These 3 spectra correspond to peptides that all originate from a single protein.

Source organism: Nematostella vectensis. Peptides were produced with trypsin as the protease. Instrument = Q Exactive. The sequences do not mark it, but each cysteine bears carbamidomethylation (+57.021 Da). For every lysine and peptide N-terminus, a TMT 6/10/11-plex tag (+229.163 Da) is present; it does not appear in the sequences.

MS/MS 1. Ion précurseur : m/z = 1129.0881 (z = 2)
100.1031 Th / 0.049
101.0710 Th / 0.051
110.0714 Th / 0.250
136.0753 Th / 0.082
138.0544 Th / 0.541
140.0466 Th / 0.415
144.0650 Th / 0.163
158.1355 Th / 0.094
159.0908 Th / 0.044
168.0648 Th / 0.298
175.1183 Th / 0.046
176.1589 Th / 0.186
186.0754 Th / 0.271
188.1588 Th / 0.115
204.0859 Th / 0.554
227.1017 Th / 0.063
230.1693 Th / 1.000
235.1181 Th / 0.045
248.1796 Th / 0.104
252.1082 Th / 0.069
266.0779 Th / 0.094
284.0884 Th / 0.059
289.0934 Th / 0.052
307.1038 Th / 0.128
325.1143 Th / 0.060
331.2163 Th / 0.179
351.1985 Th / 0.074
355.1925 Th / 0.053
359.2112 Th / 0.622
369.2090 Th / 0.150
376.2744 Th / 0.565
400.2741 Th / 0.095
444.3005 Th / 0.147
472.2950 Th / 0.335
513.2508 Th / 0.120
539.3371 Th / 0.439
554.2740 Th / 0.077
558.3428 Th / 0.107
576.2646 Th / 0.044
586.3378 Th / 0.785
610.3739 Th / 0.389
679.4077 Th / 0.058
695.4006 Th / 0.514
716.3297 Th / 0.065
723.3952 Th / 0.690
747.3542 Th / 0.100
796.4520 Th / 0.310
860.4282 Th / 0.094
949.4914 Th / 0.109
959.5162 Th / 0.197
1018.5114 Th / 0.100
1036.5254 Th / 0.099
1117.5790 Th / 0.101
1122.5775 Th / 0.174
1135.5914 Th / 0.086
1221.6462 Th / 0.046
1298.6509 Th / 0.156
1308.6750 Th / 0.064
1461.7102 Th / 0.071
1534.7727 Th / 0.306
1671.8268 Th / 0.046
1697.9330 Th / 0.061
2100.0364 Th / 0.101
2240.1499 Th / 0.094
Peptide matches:
1) EINHPESVYYWAYK, probability 0.99
Interpreted peaks:
100.1031 Th / 0.049 [?]
101.0710 Th / 0.051 [?]
110.0714 Th / 0.250 [imm H]
136.0753 Th / 0.082 [imm Y]
138.0544 Th / 0.541 [?]
140.0466 Th / 0.415 [?]
144.0650 Th / 0.163 [?]
158.1355 Th / 0.094 [?]
159.0908 Th / 0.044 [imm W]
168.0648 Th / 0.298 [?]
175.1183 Th / 0.046 [?]
176.1589 Th / 0.186 [?]
186.0754 Th / 0.271 [?]
188.1588 Th / 0.115 [?]
204.0859 Th / 0.554 [?]
227.1017 Th / 0.063 [internal-PE]
230.1693 Th / 1.000 [whole tag]
235.1181 Th / 0.045 [internal-HP]
248.1796 Th / 0.104 [?]
252.1082 Th / 0.069 [internal-NH]
266.0779 Th / 0.094 [?]
284.0884 Th / 0.059 [?]
289.0934 Th / 0.052 [?]
307.1038 Th / 0.128 [?]
325.1143 Th / 0.060 [?]
331.2163 Th / 0.179 [a1]
351.1985 Th / 0.074 [?]
355.1925 Th / 0.053 [?]
359.2112 Th / 0.622 [b1]
369.2090 Th / 0.150 [?]
376.2744 Th / 0.565 [y1]
400.2741 Th / 0.095 [?]
444.3005 Th / 0.147 [a2]
472.2950 Th / 0.335 [b2]
513.2508 Th / 0.120 [?]
539.3371 Th / 0.439 [y2]
554.2740 Th / 0.077 [?]
558.3428 Th / 0.107 [a3]
576.2646 Th / 0.044 [internal-PESVY]
586.3378 Th / 0.785 [b3]
610.3739 Th / 0.389 [y3]
679.4077 Th / 0.058 [?]
695.4006 Th / 0.514 [a4]
716.3297 Th / 0.065 [?]
723.3952 Th / 0.690 [b4]
747.3542 Th / 0.100 [?]
796.4520 Th / 0.310 [y4]
860.4282 Th / 0.094 [?]
949.4914 Th / 0.109 [b6]
959.5162 Th / 0.197 [y5]
1018.5114 Th / 0.100 [b7-H2O]
1036.5254 Th / 0.099 [b7]
1117.5790 Th / 0.101 [b8-H2O]
1122.5775 Th / 0.174 [y6]
1135.5914 Th / 0.086 [b8]
1221.6462 Th / 0.046 [y7]
1298.6509 Th / 0.156 [b9]
1308.6750 Th / 0.064 [y8]
1461.7102 Th / 0.071 [b10]
1534.7727 Th / 0.306 [y10]
1671.8268 Th / 0.046 [y11]
1697.9330 Th / 0.061 [?]
2100.0364 Th / 0.101 [?]
2240.1499 Th / 0.094 [?]

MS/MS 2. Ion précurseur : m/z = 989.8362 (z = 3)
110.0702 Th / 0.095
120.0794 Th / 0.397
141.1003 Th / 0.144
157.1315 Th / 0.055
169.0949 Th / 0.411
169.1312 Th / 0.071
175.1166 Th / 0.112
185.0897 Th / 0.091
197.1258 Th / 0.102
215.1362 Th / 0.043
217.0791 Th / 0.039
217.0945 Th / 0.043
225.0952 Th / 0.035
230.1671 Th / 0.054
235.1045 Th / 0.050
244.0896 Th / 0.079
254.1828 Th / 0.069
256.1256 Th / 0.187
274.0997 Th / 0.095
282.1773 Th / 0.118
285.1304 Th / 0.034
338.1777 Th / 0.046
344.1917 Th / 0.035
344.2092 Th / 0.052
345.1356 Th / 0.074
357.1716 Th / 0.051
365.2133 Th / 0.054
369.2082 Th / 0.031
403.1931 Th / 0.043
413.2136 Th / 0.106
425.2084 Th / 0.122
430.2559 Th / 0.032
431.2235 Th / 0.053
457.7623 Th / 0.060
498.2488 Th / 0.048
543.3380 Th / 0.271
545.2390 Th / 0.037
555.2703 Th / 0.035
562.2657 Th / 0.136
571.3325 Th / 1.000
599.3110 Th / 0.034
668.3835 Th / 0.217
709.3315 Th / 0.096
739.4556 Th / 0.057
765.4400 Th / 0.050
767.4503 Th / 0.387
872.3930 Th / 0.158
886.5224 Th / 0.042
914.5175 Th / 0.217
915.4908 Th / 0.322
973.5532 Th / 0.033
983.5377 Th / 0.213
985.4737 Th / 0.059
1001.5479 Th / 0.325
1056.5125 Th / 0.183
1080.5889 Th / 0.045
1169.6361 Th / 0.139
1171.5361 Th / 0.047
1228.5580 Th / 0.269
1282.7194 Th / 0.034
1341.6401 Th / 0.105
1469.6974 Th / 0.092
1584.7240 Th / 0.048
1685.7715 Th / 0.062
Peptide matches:
1) NNIPVFSPAITDGAIGDAIYFHSYR, probability 0.99
Interpreted peaks:
110.0702 Th / 0.095 [imm H]
120.0794 Th / 0.397 [imm F]
141.1003 Th / 0.144 [internal-PA-CO]
157.1315 Th / 0.055 [?]
169.0949 Th / 0.411 [internal-PA]
169.1312 Th / 0.071 [internal-PV-CO]
175.1166 Th / 0.112 [y1]
185.0897 Th / 0.091 [internal-SP]
197.1258 Th / 0.102 [internal-PV]
215.1362 Th / 0.043 [internal-IT]
217.0791 Th / 0.039 [internal-TD]
217.0945 Th / 0.043 [internal-FS-H2O]
225.0952 Th / 0.035 [internal-HS]
230.1671 Th / 0.054 [whole tag]
235.1045 Th / 0.050 [internal-FS]
244.0896 Th / 0.079 [internal-DGA]
254.1828 Th / 0.069 [?]
256.1256 Th / 0.187 [internal-SPA]
274.0997 Th / 0.095 [internal-TDG]
282.1773 Th / 0.118 [internal-PAI]
285.1304 Th / 0.034 [internal-FH]
338.1777 Th / 0.046 [y2]
344.1917 Th / 0.035 [internal-PVF]
344.2092 Th / 0.052 [b1]
345.1356 Th / 0.074 [internal-TDGA]
357.1716 Th / 0.051 [internal-DGAI]
365.2133 Th / 0.054 [?]
369.2082 Th / 0.031 [internal-SPAI]
403.1931 Th / 0.043 [internal-FSPA]
413.2136 Th / 0.106 [?]
425.2084 Th / 0.122 [y3]
430.2559 Th / 0.032 [a2]
431.2235 Th / 0.053 [internal-PVFS]
457.7623 Th / 0.060 [?]
498.2488 Th / 0.048 [internal-PAITD]
543.3380 Th / 0.271 [a3]
545.2390 Th / 0.037 [y4-NH3]
555.2703 Th / 0.035 [internal-PAITDG]
562.2657 Th / 0.136 [y4]
571.3325 Th / 1.000 [b3]
599.3110 Th / 0.034 [internal-PVFSPA]
668.3835 Th / 0.217 [b4]
709.3315 Th / 0.096 [y5]
739.4556 Th / 0.057 [a5]
765.4400 Th / 0.050 [?]
767.4503 Th / 0.387 [b5]
872.3930 Th / 0.158 [y6]
886.5224 Th / 0.042 [a6]
914.5175 Th / 0.217 [b6]
915.4908 Th / 0.322 [?]
973.5532 Th / 0.033 [a7]
983.5377 Th / 0.213 [b7-H2O]
985.4737 Th / 0.059 [y7]
1001.5479 Th / 0.325 [b7]
1056.5125 Th / 0.183 [y8]
1080.5889 Th / 0.045 [b8-H2O]
1169.6361 Th / 0.139 [b9]
1171.5361 Th / 0.047 [y9]
1228.5580 Th / 0.269 [y10]
1282.7194 Th / 0.034 [b10]
1341.6401 Th / 0.105 [y11]
1469.6974 Th / 0.092 [y13]
1584.7240 Th / 0.048 [y14]
1685.7715 Th / 0.062 [y15]

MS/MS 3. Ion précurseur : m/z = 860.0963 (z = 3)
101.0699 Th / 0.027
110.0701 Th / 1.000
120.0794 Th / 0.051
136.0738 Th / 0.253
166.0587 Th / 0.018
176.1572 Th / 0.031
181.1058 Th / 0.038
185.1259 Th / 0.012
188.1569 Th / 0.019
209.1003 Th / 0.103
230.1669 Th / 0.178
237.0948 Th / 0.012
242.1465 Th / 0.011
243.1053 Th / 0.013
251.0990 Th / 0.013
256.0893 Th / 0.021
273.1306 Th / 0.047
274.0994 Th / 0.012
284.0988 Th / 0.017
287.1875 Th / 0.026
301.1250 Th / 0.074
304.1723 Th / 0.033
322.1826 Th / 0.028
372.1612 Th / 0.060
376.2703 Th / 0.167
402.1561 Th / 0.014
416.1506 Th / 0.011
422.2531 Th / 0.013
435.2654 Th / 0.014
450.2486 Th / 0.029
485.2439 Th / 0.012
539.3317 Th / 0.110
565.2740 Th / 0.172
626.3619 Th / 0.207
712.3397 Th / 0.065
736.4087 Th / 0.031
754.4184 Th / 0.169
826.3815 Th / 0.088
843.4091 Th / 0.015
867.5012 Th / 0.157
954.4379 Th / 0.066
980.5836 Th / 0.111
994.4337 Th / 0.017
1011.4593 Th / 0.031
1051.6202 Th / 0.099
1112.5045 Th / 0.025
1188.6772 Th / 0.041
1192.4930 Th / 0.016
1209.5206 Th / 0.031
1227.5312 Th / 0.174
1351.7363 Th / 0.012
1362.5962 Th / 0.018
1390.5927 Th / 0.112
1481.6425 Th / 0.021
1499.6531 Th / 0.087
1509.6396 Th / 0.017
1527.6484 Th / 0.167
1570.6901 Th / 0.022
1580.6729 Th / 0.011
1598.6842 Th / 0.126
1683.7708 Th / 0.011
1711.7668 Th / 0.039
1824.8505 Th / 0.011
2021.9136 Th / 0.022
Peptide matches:
1) GYDFNQGTDYHALLQSYK, probability 0.99
Interpreted peaks:
101.0699 Th / 0.027 [imm Q]
110.0701 Th / 1.000 [imm H]
120.0794 Th / 0.051 [imm F]
136.0738 Th / 0.253 [imm Y]
166.0587 Th / 0.018 [?]
176.1572 Th / 0.031 [?]
181.1058 Th / 0.038 [internal-HA-CO]
185.1259 Th / 0.012 [internal-AL]
188.1569 Th / 0.019 [?]
209.1003 Th / 0.103 [internal-HA]
230.1669 Th / 0.178 [whole tag]
237.0948 Th / 0.012 [?]
242.1465 Th / 0.011 [internal-LQ]
243.1053 Th / 0.013 [internal-NQ]
251.0990 Th / 0.013 [internal-SY]
256.0893 Th / 0.021 [internal-GTD-H2O]
273.1306 Th / 0.047 [internal-YH-CO]
274.0994 Th / 0.012 [internal-GTD]
284.0988 Th / 0.017 [?]
287.1875 Th / 0.026 [b1]
301.1250 Th / 0.074 [internal-YH]
304.1723 Th / 0.033 [?]
322.1826 Th / 0.028 [internal-HAL]
372.1612 Th / 0.060 [internal-YHA]
376.2703 Th / 0.167 [y1]
402.1561 Th / 0.014 [internal-QGTD]
416.1506 Th / 0.011 [internal-DYH]
422.2531 Th / 0.013 [a2]
435.2654 Th / 0.014 [internal-HALL]
450.2486 Th / 0.029 [b2]
485.2439 Th / 0.012 [internal-YHAL]
539.3317 Th / 0.110 [y2]
565.2740 Th / 0.172 [b3]
626.3619 Th / 0.207 [y3]
712.3397 Th / 0.065 [b4]
736.4087 Th / 0.031 [y4-H2O]
754.4184 Th / 0.169 [y4]
826.3815 Th / 0.088 [b5]
843.4091 Th / 0.015 [?]
867.5012 Th / 0.157 [y5]
954.4379 Th / 0.066 [b6]
980.5836 Th / 0.111 [y6]
994.4337 Th / 0.017 [b7-NH3]
1011.4593 Th / 0.031 [b7]
1051.6202 Th / 0.099 [y7]
1112.5045 Th / 0.025 [b8]
1188.6772 Th / 0.041 [y8]
1192.4930 Th / 0.016 [?]
1209.5206 Th / 0.031 [b9-H2O]
1227.5312 Th / 0.174 [b9]
1351.7363 Th / 0.012 [y9]
1362.5962 Th / 0.018 [a10]
1390.5927 Th / 0.112 [b10]
1481.6425 Th / 0.021 [?]
1499.6531 Th / 0.087 [a11]
1509.6396 Th / 0.017 [b11-H2O]
1527.6484 Th / 0.167 [b11]
1570.6901 Th / 0.022 [a12]
1580.6729 Th / 0.011 [b12-H2O]
1598.6842 Th / 0.126 [b12]
1683.7708 Th / 0.011 [a13]
1711.7668 Th / 0.039 [b13]
1824.8505 Th / 0.011 [b14]
2021.9136 Th / 0.022 [b16-H2O]

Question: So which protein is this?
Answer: deoxyhypusine synthase (NEMVEDRAFT_v1g172583, A7SNR4).

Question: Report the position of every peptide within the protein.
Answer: GYDFNQGTDYHALLQSYK (32-49), EINHPESVYYWAYK (213-226), NNIPVFSPAITDGAIGDAIYFHSYR (227-251).

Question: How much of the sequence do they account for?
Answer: They cover 16% of the protein, 57 of its 366 residues.